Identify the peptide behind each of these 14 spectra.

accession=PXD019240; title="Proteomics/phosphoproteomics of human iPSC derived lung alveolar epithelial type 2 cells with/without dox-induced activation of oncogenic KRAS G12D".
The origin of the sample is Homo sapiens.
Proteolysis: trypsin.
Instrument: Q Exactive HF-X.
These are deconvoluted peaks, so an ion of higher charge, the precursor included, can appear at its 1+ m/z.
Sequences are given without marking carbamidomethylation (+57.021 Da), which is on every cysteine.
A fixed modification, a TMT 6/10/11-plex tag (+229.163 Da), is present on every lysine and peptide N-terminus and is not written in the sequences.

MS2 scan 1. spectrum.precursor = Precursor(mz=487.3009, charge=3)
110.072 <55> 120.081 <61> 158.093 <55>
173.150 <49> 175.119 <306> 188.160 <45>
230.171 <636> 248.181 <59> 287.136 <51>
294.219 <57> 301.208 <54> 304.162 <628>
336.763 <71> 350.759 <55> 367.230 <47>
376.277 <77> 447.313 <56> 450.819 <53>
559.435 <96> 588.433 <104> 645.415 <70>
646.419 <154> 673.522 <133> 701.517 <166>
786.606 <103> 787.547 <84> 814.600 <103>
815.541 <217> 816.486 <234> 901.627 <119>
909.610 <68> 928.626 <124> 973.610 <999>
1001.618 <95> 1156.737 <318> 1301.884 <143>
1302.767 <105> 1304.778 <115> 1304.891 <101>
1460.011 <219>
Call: VKEIIDER, probability 98%
Bonds covered: 4 of 7
From protein: DNA (cytosine-5)-methyltransferase 3A (DNMT3A, Q9Y6K1)
Ions assigned:
  158.093 y1-NH3
  175.119 y1
  230.171 intact tag
  287.136 y2-NH3
  304.162 y2
  787.547 a3
  815.541 b3
  928.626 b4
  1156.737 b6

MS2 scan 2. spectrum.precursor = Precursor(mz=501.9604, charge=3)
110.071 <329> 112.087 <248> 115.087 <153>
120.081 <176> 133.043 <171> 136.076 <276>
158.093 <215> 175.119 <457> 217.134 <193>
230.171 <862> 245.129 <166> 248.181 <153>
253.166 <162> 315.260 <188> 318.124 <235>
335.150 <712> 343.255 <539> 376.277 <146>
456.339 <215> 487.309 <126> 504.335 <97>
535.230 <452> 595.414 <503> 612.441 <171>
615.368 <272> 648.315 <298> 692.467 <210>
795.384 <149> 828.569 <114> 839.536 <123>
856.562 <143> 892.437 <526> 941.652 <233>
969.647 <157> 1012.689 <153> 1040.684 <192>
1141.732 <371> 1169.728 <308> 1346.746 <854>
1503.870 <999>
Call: IIRPFIAECR, probability 99%
Bonds covered: 9 of 9
From protein: RB1-inducible coiled-coil protein 1 (RB1CC1, Q8TDY2)
Ions assigned:
  112.087 imm(R-NH3)
  120.081 imm(F)
  133.043 imm(C(cam))
  158.093 y1-NH3
  175.119 y1
  217.134 int(PF-CO)
  230.171 intact tag
  245.129 int(PF)
  315.260 a1
  318.124 y2-NH3
  335.150 y2
  343.255 b1
  456.339 b2
  535.230 y4
  595.414 b3-NH3
  612.441 b3
  648.315 y5
  692.467 b4-NH3
  795.384 y6
  828.569 a5
  839.536 b5-NH3
  856.562 b5
  892.437 y7
  941.652 a6
  969.647 b6
  1012.689 a7
  1040.684 b7
  1141.732 a8
  1169.728 b8
  1503.870 precursor

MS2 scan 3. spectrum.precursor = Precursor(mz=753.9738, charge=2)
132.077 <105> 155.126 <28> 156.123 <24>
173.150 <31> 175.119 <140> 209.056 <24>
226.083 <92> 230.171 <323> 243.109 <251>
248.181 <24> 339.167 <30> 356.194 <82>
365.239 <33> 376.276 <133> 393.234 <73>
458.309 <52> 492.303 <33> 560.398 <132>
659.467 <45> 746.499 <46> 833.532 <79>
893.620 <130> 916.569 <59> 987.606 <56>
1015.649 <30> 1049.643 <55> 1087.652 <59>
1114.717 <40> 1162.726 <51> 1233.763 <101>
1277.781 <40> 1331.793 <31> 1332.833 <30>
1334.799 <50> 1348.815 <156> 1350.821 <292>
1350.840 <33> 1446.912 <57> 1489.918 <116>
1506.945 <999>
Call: YVAKELAVR, probability 99%
Bonds covered: 6 of 8
From protein: Delta(14)-sterol reductase LBR (LBR, Q14739)
Ions assigned:
  175.119 y1
  230.171 intact tag
  365.239 a1
  393.234 b1
  458.309 y4
  492.303 b2
  1015.649 y7
  1049.643 b5
  1114.717 y8
  1162.726 b6
  1233.763 b7
  1332.833 b8
  1506.945 precursor

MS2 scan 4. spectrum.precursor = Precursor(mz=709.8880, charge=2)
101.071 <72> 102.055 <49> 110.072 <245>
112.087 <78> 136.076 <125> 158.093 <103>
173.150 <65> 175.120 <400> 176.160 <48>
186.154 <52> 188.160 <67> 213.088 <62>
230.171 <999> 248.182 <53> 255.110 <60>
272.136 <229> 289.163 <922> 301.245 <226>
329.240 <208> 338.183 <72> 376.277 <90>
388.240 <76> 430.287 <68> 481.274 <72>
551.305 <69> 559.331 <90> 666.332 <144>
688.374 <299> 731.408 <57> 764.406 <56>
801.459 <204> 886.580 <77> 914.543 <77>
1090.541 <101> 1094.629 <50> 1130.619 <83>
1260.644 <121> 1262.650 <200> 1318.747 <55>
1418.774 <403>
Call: VTEELLTDNR, probability 99%
Bonds covered: 8 of 9
From protein: Signal recognition particle subunit SRP68 (SRP68, Q9UHB9)
Ions assigned:
  102.055 imm(E)
  112.087 imm(R-NH3)
  158.093 y1-NH3
  175.120 y1
  230.171 intact tag
  272.136 y2-NH3
  289.163 y2
  301.245 a1
  329.240 b1
  430.287 b2
  559.331 b3
  688.374 b4
  731.408 y6
  801.459 b5
  914.543 b6
  1090.541 y9
  1130.619 b8
  1418.774 precursor

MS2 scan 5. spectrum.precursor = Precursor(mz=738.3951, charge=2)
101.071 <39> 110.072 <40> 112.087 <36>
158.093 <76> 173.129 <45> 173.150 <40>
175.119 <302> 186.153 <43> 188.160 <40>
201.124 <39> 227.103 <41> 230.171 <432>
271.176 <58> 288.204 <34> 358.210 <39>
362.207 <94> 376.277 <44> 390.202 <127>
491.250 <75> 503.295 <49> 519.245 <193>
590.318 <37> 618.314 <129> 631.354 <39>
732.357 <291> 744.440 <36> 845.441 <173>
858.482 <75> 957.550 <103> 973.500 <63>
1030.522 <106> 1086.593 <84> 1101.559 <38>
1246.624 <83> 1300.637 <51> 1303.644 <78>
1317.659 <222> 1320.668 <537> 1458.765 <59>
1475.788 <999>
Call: CEVNLQGASLR, probability 99%
Bonds covered: 10 of 10
From protein: Fibrillin-3 (FBN3, Q75N90)
Ions assigned:
  101.071 imm(Q)
  112.087 imm(R-NH3)
  158.093 y1-NH3
  173.129 int(SL-CO)
  175.119 y1
  201.124 int(SL)
  230.171 intact tag
  271.176 y2-NH3
  288.204 y2
  358.210 y3-NH3
  362.207 a1
  390.202 b1
  491.250 a2
  503.295 y5
  519.245 b2
  590.318 a3
  618.314 b3
  631.354 y6
  732.357 b4
  744.440 y7
  845.441 b5
  858.482 y8
  957.550 y9
  973.500 b6
  1030.522 b7
  1086.593 y10
  1101.559 b8
  1475.788 precursor

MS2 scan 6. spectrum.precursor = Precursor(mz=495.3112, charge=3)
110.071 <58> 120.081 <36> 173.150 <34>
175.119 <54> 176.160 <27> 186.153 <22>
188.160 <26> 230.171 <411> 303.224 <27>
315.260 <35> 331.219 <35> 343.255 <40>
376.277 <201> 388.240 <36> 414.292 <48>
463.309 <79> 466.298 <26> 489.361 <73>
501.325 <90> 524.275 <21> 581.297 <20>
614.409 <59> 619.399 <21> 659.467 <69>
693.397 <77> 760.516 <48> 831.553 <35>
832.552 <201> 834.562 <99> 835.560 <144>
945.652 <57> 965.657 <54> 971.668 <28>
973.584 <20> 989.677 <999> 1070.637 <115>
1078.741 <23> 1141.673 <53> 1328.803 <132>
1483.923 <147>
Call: IAPPKLACR, probability 90%
Bonds covered: 6 of 8
From protein: DNA replication factor Cdt1 (CDT1, Q9H211)
Ions assigned:
  175.119 y1
  230.171 intact tag
  315.260 a1
  343.255 b1
  414.292 b2
  965.657 b5
  973.584 y6
  1070.637 y7
  1078.741 b6
  1141.673 y8
  1483.923 precursor

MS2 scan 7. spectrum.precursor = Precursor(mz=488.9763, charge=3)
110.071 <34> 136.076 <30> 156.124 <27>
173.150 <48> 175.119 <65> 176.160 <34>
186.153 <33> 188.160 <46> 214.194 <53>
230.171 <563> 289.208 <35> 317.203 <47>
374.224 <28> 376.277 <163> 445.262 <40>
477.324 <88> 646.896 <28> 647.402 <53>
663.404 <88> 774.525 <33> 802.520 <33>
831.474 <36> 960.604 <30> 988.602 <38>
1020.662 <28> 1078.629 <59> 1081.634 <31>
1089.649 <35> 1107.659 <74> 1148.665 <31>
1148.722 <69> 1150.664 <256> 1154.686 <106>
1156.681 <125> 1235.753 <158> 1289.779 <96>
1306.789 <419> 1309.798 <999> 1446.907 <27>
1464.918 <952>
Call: SGAKWTK, probability 90%
Bonds covered: 6 of 6
From protein: Actin-related protein 2/3 complex subunit 1B (ARPC1B, O15143)
Ions assigned:
  230.171 intact tag
  289.208 a1
  317.203 b1
  374.224 b2
  376.277 y1
  445.262 b3
  477.324 y2
  663.404 y3
  774.525 a4
  802.520 b4
  960.604 a5
  988.602 b5
  1020.662 y4
  1089.649 b6
  1148.722 y6
  1464.918 precursor

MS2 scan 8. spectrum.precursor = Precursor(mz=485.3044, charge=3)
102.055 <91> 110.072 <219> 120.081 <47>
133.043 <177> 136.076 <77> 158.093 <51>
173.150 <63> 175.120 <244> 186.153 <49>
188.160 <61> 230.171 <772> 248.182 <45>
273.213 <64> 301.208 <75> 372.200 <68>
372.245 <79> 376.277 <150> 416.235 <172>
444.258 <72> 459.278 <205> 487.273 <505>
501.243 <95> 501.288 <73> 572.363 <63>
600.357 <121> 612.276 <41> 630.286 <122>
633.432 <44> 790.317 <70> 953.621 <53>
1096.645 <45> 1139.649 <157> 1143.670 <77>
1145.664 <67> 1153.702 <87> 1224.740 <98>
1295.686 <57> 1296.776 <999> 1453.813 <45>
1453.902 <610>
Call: AAEYGKK, probability 90%
Bonds covered: 4 of 6
From protein: Exosome complex component 10 (EXOSC10, Q01780)
Ions assigned:
  102.055 imm(E)
  136.076 imm(Y)
  230.171 intact tag
  273.213 a1
  301.208 b1
  372.245 b2
  376.277 y1
  501.288 b3
  953.621 y4
  1153.702 y6
  1453.902 precursor

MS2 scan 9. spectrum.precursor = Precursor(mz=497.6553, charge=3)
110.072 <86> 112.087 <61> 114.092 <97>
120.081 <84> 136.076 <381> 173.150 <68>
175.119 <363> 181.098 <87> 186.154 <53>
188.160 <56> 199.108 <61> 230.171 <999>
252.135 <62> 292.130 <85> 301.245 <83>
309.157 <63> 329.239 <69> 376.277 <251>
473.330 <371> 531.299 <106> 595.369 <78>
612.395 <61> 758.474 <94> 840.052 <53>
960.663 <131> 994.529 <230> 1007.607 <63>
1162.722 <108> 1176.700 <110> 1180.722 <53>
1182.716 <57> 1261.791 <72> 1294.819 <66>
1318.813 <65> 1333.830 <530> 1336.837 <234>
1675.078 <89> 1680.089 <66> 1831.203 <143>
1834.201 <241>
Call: VSDNIKK, probability 85%
Bonds covered: 3 of 6
From protein: Ribosome quality control complex subunit NEMF (NEMF, O60524)
Ions assigned:
  230.171 intact tag
  301.245 a1
  329.239 b1
  376.277 y1
  531.299 b3
  960.663 y4
  1162.722 y6

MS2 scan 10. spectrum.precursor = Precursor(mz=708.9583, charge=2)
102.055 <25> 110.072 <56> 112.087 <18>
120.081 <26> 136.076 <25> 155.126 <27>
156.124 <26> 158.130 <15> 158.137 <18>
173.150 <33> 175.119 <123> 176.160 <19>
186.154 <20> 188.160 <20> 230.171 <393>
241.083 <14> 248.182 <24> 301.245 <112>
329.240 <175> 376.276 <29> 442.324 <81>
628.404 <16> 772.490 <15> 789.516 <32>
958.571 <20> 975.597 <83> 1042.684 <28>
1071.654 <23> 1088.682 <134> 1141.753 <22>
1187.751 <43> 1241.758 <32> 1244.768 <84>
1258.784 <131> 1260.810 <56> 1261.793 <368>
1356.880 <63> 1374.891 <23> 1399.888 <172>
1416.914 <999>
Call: VIWGKVTR, probability 99%
Bonds covered: 6 of 7
From protein: Large ribosomal subunit protein eL33 (RPL35A, P18077)
Ions assigned:
  112.087 imm(R-NH3)
  175.119 y1
  230.171 intact tag
  301.245 a1
  329.240 b1
  442.324 b2
  628.404 b3
  772.490 y5-NH3
  789.516 y5
  958.571 y6-NH3
  975.597 y6
  1042.684 b5
  1071.654 y7-NH3
  1088.682 y7
  1141.753 b6
  1416.914 precursor

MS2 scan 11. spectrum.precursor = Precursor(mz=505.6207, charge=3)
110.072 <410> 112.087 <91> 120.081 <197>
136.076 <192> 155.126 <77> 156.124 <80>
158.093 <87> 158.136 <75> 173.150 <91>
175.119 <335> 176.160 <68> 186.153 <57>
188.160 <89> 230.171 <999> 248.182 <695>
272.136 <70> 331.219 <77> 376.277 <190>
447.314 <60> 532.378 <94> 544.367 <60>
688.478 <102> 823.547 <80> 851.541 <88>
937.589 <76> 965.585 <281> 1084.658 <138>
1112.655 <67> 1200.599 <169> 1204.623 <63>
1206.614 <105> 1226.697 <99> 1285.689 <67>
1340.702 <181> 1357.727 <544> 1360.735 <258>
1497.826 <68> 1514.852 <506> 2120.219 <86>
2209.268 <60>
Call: TKYNFNNR, probability 99%
Bonds covered: 7 of 7
From protein: Xaa-Pro aminopeptidase 1 (XPNPEP1, Q9NQW7)
Ions assigned:
  112.087 imm(R-NH3)
  120.081 imm(F)
  136.076 imm(Y)
  158.093 y1-NH3
  175.119 y1
  230.171 intact tag
  272.136 y2-NH3
  331.219 b1
  688.478 b2
  823.547 a3
  851.541 b3
  937.589 a4
  965.585 b4
  1084.658 a5
  1112.655 b5
  1226.697 b6
  1514.852 precursor

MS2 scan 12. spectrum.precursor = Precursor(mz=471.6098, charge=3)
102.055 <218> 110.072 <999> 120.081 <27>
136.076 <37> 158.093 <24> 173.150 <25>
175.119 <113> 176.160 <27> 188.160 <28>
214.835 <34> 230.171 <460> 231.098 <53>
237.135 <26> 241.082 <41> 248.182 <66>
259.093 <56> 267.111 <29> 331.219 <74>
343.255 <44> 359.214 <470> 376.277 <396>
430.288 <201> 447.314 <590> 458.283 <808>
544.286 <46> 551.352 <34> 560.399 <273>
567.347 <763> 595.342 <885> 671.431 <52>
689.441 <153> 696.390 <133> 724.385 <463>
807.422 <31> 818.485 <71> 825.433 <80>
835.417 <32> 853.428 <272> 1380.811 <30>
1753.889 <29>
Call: EVHEELAK, probability 99%
Bonds covered: 7 of 7
From protein: Zinc finger MYM-type protein 4 (ZMYM4, Q5VZL5)
Ions assigned:
  102.055 imm(E)
  110.072 imm(H)
  230.171 intact tag
  231.098 int(EE-CO)
  237.135 int(VH)
  241.082 int(EE-H2O)
  259.093 int(EE)
  267.111 int(HE)
  331.219 a1
  359.214 b1
  376.277 y1
  430.288 a2
  447.314 y2
  458.283 b2
  560.399 y3
  567.347 a3
  595.342 b3
  671.431 y4-H2O
  689.441 y4
  696.390 a4
  724.385 b4
  818.485 y5
  825.433 a5
  835.417 b5-H2O
  853.428 b5

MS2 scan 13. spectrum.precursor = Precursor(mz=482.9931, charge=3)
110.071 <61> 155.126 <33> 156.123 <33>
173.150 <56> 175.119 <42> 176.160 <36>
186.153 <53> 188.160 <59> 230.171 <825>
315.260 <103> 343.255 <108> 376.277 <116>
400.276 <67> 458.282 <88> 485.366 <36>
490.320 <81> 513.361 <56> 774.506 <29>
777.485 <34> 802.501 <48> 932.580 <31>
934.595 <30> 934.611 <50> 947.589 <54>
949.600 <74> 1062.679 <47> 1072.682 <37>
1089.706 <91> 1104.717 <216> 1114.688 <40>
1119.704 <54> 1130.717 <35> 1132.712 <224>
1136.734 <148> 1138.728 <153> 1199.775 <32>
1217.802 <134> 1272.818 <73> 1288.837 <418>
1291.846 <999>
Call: LGLSKNK, probability 98%
Bonds covered: 5 of 6
From protein: Ragulator complex protein LAMTOR3 (LAMTOR3, Q9UHA4)
Ions assigned:
  230.171 intact tag
  315.260 a1
  343.255 b1
  376.277 y1
  400.276 b2
  485.366 a3
  490.320 y2
  513.361 b3
  934.611 y4
  1104.717 y6

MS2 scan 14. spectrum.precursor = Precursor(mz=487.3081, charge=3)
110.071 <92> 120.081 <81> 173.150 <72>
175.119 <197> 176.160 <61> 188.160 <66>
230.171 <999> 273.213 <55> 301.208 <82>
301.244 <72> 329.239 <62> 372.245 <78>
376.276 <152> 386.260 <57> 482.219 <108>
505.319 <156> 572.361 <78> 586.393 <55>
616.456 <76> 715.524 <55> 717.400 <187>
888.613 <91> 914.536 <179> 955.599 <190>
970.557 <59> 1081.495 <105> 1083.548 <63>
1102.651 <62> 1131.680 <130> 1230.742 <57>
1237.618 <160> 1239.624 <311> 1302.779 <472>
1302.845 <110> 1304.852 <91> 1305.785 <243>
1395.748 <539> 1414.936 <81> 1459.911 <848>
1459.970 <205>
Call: VGKPDEK, probability 98%
Bonds covered: 5 of 6
From protein: Chromodomain-helicase-DNA-binding protein 9 (CHD9, Q3L8U1)
Ions assigned:
  230.171 intact tag
  301.244 a1
  329.239 b1
  376.276 y1
  386.260 b2
  505.319 y2
  715.524 a3
  717.400 y4
  955.599 b5
  1131.680 y6
  1459.911 precursor